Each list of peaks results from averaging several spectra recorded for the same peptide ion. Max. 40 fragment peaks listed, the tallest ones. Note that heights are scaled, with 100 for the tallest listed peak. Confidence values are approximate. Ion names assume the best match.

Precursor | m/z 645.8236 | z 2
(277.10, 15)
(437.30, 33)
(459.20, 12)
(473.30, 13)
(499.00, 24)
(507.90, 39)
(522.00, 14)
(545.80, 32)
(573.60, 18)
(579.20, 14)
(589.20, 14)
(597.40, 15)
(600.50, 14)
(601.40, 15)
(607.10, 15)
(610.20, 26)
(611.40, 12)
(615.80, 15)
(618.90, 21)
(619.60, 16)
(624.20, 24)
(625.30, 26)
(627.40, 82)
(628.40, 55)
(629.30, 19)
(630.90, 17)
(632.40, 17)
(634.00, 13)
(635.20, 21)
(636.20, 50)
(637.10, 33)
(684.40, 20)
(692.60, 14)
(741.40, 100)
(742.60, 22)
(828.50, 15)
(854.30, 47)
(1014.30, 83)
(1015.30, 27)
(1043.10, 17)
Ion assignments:
277.10: b2
437.30: b3
507.90: y9^2
589.20: b5-H2O or y10^2
597.40: y5
684.40: y6
741.40: y7
742.60: y7 iso1
854.30: y8
1014.30: y9
1015.30: y9 iso1
Possible sequences:
* LYC[Carbamidomethyl]IGSSIYSK (99%)
PTMs: carbamidomethylation on C3
Molecular formula: C58H91N13O18S
Explained intensity: 38%
Backbone bonds with an ion: 5 of 10
Protein match: Putative pyridoxal kinase C6F6.11c (SPAC6F6.11c, O14242)
Residues whose order the peaks leave open: L1-Y2, S7-K11

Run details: Derived from Schizosaccharomyces pombe. Fragmentation technique: CID. Fragment tolerance: 0.5 m/z.